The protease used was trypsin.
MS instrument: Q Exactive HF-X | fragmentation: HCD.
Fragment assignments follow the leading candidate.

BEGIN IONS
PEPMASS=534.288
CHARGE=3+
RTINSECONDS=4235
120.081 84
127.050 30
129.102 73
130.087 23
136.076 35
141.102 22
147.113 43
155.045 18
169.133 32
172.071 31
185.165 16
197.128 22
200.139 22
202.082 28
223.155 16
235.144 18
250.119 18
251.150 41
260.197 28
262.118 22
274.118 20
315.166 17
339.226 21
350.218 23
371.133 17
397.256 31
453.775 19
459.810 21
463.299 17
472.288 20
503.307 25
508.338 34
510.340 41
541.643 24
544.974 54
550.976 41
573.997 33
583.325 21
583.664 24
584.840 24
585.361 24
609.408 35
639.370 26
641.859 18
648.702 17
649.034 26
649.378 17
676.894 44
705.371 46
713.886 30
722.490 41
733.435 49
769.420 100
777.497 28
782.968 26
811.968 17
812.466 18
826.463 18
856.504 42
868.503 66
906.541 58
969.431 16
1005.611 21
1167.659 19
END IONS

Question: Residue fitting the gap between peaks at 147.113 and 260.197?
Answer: Observed difference: 113.084. Matching residue: leucine or isoleucine (L/I). Residue mass: 113.084.

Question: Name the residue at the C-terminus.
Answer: That is lysine (K).

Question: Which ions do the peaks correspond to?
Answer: {"y1": 147.113, "y2": 260.197, "y6": 777.497, "y7": 906.541, "y7++": 453.775, "y8": 1005.611, "y8++": 503.307, "y9++": 584.840, "y10++": 641.859, "b2": 172.071, "y1-H2O": 129.102, "y1-NH3": 130.087, "b2-NH3": 155.045, "immonium F": 120.081, "immonium Y": 136.076}

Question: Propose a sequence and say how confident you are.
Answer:
- GNFNYVEFTRILK - 99%

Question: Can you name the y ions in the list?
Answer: y1, y2, y6, y7, y8, y9 and y10.

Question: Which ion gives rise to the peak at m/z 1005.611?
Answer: What appears at m/z 1005.611 is y8, namely the last 8 residues (VEFTRILK), charge 1+.

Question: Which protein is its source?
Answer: Myosin regulatory light polypeptide 9 (Myl9, Q9CQ19), residues 152 to 164.